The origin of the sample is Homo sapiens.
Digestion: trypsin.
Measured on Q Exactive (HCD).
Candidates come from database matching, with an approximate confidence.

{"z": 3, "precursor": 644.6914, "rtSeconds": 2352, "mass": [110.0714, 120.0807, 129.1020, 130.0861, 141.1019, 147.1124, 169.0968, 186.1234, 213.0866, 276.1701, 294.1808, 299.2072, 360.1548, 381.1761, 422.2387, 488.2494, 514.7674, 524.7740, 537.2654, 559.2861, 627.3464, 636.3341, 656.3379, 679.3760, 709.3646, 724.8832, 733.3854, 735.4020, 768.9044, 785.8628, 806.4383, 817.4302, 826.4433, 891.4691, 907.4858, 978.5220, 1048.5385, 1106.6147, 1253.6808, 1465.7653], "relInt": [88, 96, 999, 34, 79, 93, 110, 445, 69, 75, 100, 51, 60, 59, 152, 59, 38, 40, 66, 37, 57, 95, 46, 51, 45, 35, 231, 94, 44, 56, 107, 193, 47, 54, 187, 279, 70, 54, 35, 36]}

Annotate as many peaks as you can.
147.11 -> y1, 294.18 -> y2, 422.24 -> y4, 537.27 -> y5, 636.33 -> y6, 735.40 -> y7, 806.44 -> y8, 907.49 -> y9, 978.52 -> y10, 1106.61 -> y11, 1253.68 -> y12, 627.35 -> y12^2, 1465.77 -> y14, 733.39 -> y14^2, 768.90 -> y15^2, 817.43 -> y16^2, 299.21 -> b3, 679.38 -> b7, 826.44 -> b8, 129.10 -> y1-18, 130.09 -> y1-17, 276.17 -> y2-18, 141.10 -> b3-18^2, 169.10 -> int(PA), 186.12 -> int(GK), 213.09 -> int(PD), 360.15 -> int(PDF), 381.18 -> int(PAPD), 488.25 -> int(PDFK), 559.29 -> int(PDFKA), 656.34 -> int(PAPDFK), 120.08 -> imm(F)

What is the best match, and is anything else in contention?
IGKPAPDFKATAVVDGAFK, probability 99%